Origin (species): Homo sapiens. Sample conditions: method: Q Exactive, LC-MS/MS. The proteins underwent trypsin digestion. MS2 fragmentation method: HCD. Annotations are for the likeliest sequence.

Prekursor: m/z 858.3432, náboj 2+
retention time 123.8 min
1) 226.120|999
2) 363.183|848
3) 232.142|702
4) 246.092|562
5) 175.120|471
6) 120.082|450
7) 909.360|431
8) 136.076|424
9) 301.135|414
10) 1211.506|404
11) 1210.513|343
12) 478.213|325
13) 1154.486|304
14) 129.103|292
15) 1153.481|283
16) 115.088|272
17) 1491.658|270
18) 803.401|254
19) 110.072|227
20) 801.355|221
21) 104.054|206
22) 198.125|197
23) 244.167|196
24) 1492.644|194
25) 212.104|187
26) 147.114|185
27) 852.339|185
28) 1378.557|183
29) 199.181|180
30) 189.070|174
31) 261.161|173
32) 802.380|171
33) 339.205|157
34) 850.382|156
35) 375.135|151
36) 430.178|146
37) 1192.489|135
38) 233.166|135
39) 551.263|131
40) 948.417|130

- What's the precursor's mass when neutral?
  It is 1714.672 Da, since (m/z − 1.00728) × 2 gives that value.

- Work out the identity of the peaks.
  104.054 (imm. M), 120.082 (imm. F), 175.120 (y1), 189.070 (b2), 232.142 (y2), 246.092 (b3), 363.183 (y3), 375.135 (int. GGME), 478.213 (y4), 852.339 (y8), 909.360 (y9), 1153.481 (y11), 1154.486 (y11 isotope), 1192.489 (y12-H2O), 1210.513 (y12), 1211.506 (y12 isotope)

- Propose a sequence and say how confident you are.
  MGGMEGPFGGGMEN(+0.98)MGR
Estimated confidence: 0.99

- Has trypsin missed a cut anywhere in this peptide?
  Zero.

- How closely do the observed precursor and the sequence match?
  Error +8.6 ppm vs. calculated m/z 858.3359.